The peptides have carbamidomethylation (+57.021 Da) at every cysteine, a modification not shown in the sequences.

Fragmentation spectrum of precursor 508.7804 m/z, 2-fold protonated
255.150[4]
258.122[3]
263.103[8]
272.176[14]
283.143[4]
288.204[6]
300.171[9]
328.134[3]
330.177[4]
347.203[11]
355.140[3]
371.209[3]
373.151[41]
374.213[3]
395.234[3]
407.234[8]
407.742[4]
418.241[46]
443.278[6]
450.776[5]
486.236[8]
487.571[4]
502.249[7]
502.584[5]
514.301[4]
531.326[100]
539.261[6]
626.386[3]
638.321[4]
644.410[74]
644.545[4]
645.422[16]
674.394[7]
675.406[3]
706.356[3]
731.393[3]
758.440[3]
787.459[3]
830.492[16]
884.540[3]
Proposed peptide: DAWLLATAR (0.99)
Modified residues: none | Formula: C46H73N13O13 | Calculated monoisotopic mass: 1015.5451 Da | Error: +1.1 ppm | Matched intensity: 74% | Cleavages seen: 5 of 8 | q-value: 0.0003 | Taxon: Myxococcus xanthus | Observed mass: 1015.546 Da | Order not fixed by the main ion series: D1-A2, T7-R9
Peak labels:
255.150[4] = ?
258.122[3] = int. AW
263.103[8] = ?
272.176[14] = int. WL-CO
283.143[4] = ?
288.204[6] = ?
300.171[9] = int. WL
328.134[3] = ?
330.177[4] = y3-NH3+
347.203[11] = y3+
355.140[3] = b3-H2O+
371.209[3] = int. AWL
373.151[41] = b3+
374.213[3] = ?
395.234[3] = ?
407.234[8] = y7-NH3++
407.742[4] = ?
418.241[46] = y4+
443.278[6] = ?
450.776[5] = ?
486.236[8] = b4+
487.571[4] = ?
502.249[7] = ?
502.584[5] = ?
514.301[4] = y5-NH3+
531.326[100] = y5+
539.261[6] = ?
626.386[3] = ?
638.321[4] = ?
644.410[74] = y6+
644.545[4] = ?
645.422[16] = ?
674.394[7] = ?
675.406[3] = ?
706.356[3] = ?
731.393[3] = ?
758.440[3] = ?
787.459[3] = ?
830.492[16] = y7+
884.540[3] = ?

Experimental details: The sample analysed here came from Myxococcus xanthus DK 1622. Experimental condition: strain: DK1622 background; material: cells. For digestion, trypsin was used. The measurements used Orbitrap Exploris 480 as the mass spectrometer and HCD for fragmentation.